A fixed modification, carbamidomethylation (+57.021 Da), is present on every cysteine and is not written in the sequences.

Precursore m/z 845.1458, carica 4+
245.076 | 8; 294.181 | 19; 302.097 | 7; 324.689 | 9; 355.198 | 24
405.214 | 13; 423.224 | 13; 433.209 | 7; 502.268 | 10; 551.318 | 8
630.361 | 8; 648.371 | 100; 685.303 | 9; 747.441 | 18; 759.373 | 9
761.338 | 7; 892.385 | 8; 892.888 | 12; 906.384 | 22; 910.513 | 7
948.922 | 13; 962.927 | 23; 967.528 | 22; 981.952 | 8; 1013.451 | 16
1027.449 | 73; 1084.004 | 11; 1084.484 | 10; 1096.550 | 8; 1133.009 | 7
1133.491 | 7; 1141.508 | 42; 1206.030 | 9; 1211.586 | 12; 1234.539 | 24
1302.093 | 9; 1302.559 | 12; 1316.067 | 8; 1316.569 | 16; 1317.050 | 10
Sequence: CCTDSLAERRPCFSALELDEGYVPKEFK
Probability: 0.90
Modifications: only the fixed ones; Molecular formula: C145H225N39O48S3; Calculated mass: 3376.5526 Da; Error: +0.4 ppm; Intensity explained: 78%; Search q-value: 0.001; Protein: Albumin (ALB, P35747); Location: 499-526; Protein's organism: Equus caballus; Order not shown by the fragments: C1-A15, F27-K28
Peak identities:
- 245.076: int DE
- 294.181: y_2
- 302.097: int DEG
- 324.689: y_5++
- 355.198: int PKE
- 405.214: y_3-H2O
- 423.224: y_3
- 502.268: int PKEF
- 551.318: y_4
- 630.361: y_5-H2O
- 648.371: y_5
- 685.303: b_17+++
- 747.441: y_6
- 761.338: b_19+++
- 906.384: b_15++
- 910.513: y_7
- 962.927: b_16++
- 967.528: y_8
- 1027.449: b_17++
- 1141.508: b_19++
- 1206.030: b_20++
- 1211.586: y_10
- 1234.539: b_21++
- 1316.067: b_22++
- 1316.569: b_22++ isotope

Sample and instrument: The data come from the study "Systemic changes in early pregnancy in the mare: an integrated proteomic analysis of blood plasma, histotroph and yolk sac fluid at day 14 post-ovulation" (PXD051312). Organism: Equus caballus. Conditions of this sample: health: non-pregnant; time: day 14 post-ovulation. Peptides were produced with trypsin as the protease. The fragmentation method was HCD.